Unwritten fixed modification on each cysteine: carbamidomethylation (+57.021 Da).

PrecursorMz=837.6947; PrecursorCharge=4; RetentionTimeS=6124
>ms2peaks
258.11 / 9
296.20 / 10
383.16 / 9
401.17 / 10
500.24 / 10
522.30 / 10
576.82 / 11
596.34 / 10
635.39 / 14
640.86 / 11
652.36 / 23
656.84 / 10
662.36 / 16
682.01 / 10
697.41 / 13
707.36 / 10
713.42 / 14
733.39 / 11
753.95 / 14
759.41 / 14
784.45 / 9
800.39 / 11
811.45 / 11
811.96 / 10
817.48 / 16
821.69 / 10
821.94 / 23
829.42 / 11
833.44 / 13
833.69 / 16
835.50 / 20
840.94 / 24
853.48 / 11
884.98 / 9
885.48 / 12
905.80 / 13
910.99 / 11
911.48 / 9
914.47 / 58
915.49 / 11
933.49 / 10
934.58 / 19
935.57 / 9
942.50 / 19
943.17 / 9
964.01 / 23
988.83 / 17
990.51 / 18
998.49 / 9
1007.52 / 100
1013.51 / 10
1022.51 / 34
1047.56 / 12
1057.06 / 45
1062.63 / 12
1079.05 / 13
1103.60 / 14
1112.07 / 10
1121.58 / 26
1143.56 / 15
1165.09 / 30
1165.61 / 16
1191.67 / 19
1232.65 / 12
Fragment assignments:
ion	m/z
y16²⁺	1022.51
precursor-CH4SO⁴⁺ iso1	821.94
b8	835.50
y15²⁺	942.50
b9	934.58
b11	1191.67
y16-CH4SO²⁺	990.51
precursor-NH3⁴⁺ iso1	833.69
b8-H2O	817.48
y18²⁺	1143.56
y12²⁺	753.95
b6	635.39
y11²⁺	697.41
precursor-NH3⁴⁺	833.44
y17²⁺	1079.05
y14²⁺ iso1	885.48
b10	1062.63
y10²⁺	640.86
y13²⁺	811.45
y9²⁺	576.82
y15-H2O²⁺	933.49
y16-H2O²⁺	1013.51
y16³⁺	682.01
b11²⁺	596.34
precursor-CH4SO⁴⁺	821.69
b5	522.30
b3-H2O	296.20
y14²⁺	884.98
Top candidate: VTLAHLTVVQELCDM(ox)DLLKTPEHFPIRR, probability 0.99
Formula: C148H243N41O43S2
Monoisotopic mass: 3346.7530 Da
Intensity explained: 38%
Backbone bonds with an ion: 14 of 27
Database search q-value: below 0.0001
Source protein: Vitellogenin (NEMVEDRAFT_v1g205229, A7S177)
Residues: 487-514
Species: Nematostella vectensis
Precursor neutral mass: 3346.750 Da

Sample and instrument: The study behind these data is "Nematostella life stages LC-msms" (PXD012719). The sample was obtained from Nematostella vectensis. Digest: trypsin. MS2 spectra: HCD, acquired on Q Exactive.